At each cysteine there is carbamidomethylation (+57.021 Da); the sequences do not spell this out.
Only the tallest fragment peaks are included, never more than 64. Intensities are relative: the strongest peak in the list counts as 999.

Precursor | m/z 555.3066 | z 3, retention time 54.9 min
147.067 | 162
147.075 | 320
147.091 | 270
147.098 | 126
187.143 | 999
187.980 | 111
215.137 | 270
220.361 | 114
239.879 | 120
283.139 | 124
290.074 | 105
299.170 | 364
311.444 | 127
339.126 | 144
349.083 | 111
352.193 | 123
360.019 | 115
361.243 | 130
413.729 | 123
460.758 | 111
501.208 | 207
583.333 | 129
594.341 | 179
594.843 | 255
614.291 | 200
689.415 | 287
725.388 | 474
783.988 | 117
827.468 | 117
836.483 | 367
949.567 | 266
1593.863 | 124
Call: TLFDTHIFGTVATIK (90%)
Mods: none
Mass error: -0.1 ppm
Share of listed intensity explained: 51%
From protein: Short chain dehydrogenase (MSMEG_2026, A0QU00)
Location: 101-115
Organism: Mycolicibacterium smegmatis
Precursor neutral mass: 1662.898 Da
Order not shown by the fragments: T1-L2, F3-D4, T5-H6, G9-A12, T13-K15
Peaks accounted for:
147.067 | 162 <n/a>
147.075 | 320 <n/a>
147.091 | 270 <n/a>
147.098 | 126 <n/a>
187.143 | 999 <a2>
187.980 | 111 <n/a>
215.137 | 270 <b2>
220.361 | 114 <n/a>
239.879 | 120 <n/a>
283.139 | 124 <n/a>
290.074 | 105 <n/a>
299.170 | 364 <n/a>
311.444 | 127 <n/a>
339.126 | 144 <n/a>
349.083 | 111 <n/a>
352.193 | 123 <n/a>
360.019 | 115 <n/a>
361.243 | 130 <y3>
413.729 | 123 <n/a>
460.758 | 111 <n/a>
501.208 | 207 <int. FDTH>
583.333 | 129 <n/a>
594.341 | 179 <y11++>
594.843 | 255 <y11++ isotope>
614.291 | 200 <n/a>
689.415 | 287 <y7>
725.388 | 474 <y13++>
783.988 | 117 <n/a>
827.468 | 117 <n/a>
836.483 | 367 <y8>
949.567 | 266 <y9>
1593.863 | 124 <n/a>

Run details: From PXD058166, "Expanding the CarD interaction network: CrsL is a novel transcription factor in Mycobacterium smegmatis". The sample derives from Mycolicibacterium smegmatis. Sample conditions: material: cells; genotype: ApeB-FLAG; treatment: anhydrotetracycline induction; dose: 10 ng/mL anhydrotetracycline; time: stationary phase (24 h); medium: Middlebrook 7H9 with 0.2% glycerol and 0.05% Tween 80; extract: anti-FLAG immunoprecipitation eluate. Digested with trypsin. The instrument in this experiment was Orbitrap Fusion Lumos; ions were fragmented by HCD.